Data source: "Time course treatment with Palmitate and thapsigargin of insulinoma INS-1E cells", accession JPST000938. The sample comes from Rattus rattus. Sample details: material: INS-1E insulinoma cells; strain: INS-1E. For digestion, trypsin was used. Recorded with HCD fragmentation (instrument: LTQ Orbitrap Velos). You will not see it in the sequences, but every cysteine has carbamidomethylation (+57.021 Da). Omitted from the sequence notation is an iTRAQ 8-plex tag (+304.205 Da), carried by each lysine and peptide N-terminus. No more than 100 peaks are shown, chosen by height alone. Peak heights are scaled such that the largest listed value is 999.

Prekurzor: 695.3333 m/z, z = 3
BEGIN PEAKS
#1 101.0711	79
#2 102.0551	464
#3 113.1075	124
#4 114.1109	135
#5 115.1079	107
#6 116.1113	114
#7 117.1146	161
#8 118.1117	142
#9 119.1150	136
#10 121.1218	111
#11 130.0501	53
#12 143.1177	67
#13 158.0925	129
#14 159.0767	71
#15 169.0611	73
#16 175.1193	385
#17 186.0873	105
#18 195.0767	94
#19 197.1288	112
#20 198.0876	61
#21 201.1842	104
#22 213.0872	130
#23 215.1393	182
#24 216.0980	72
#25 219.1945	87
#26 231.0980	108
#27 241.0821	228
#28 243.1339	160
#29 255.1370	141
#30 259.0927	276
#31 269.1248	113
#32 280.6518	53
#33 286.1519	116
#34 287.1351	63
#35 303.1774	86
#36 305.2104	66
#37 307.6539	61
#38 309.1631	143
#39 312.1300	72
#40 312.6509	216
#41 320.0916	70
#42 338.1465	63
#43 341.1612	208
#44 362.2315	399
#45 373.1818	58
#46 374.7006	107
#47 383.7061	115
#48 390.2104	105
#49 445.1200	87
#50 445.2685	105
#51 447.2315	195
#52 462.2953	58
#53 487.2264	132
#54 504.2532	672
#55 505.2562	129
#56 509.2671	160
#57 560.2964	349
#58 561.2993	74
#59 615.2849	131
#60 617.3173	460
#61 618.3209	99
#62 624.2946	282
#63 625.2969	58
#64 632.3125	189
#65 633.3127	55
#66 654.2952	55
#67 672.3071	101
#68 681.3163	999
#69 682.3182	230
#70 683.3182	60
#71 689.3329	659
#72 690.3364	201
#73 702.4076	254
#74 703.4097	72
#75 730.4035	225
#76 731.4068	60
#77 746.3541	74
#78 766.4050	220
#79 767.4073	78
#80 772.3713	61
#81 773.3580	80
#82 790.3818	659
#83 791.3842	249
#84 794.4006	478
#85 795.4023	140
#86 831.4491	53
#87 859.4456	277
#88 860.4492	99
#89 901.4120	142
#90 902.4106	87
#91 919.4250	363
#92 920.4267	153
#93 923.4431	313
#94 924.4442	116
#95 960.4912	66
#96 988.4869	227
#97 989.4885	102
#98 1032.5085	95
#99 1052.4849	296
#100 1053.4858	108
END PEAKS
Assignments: 175.1193: y1; 303.1774: y2; 390.2104: y3; 447.2315: y4; 504.2532: y5; 632.3125: y6; 689.3329: y7; 790.3818: y8; 919.4250: y9; 1032.5085: y10; 362.2315: b1; 509.2671: b2; 624.2946: b3; 681.3163: b4; 794.4006: b5; 923.4431: b6; 1052.4849: b7; 158.0925: y1-NH3; 286.1519: y2-NH3; 373.1818: y3-NH3; 487.2264: y5-NH3; 615.2849: y6-NH3; 307.6539: y6-H2O++; 672.3071: y7-NH3; 772.3713: y8-H2O; 773.3580: y8-NH3; 901.4120: y9-H2O; 445.2685: b2-CH4SO; 560.2964: b3-CH4SO; 617.3173: b4-CH4SO; 730.4035: b5-CH4SO; 859.4456: b6-CH4SO; 988.4869: b7-CH4SO; 766.4050: a5; 159.0767: internal TG; 186.0873: internal GQ; 198.0876: internal SQ-H2O; 213.0872: internal ET-H2O; 215.1393: internal IE-CO; 216.0980: internal SQ; 231.0980: internal ET; 241.0821: internal EE-H2O; 243.1339: internal IE; 259.0927: internal EE; 269.1248: internal TGQ-H2O; 287.1351: internal TGQ; 320.0916: internal M(+15.99)DG; 101.0711: Imm-Q; 102.0551: Imm-E; 305.2104: cleaved tag; 113.1075: reporter ion; 114.1109: reporter ion; 115.1079: reporter ion; 116.1113: reporter ion; 117.1146: reporter ion; 118.1117: reporter ion; 119.1150: reporter ion; 121.1218: reporter ion; 505.2562: y5 isotope; 561.2993: b3-CH4SO isotope; 618.3209: b4-CH4SO isotope; 625.2969: b3 isotope; 633.3127: y6 isotope; 682.3182: b4 isotope; 683.3182: b4 2nd isotope; 690.3364: y7 isotope; 731.4068: b5-CH4SO isotope; 767.4073: a5 isotope; 791.3842: y8 isotope; 795.4023: b5 isotope; 860.4492: b6-CH4SO isotope; 902.4106: y9-H2O isotope; 920.4267: y9 isotope; 924.4442: b6 isotope; 989.4885: b7-CH4SO isotope; 1053.4858: b7 isotope
What it could be: {"GM(+15.99)DGIEELETGQGGSQR": "almost certain, 99%"}
Elemental formula: C76[13C]7H138N25[15N]O34S
Bonds covered: 16 of 16
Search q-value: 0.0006
From protein: Condensin complex subunit 1 (Ncapd2, A6ILS7)
Location: 1285-1301
Order taken from the database: none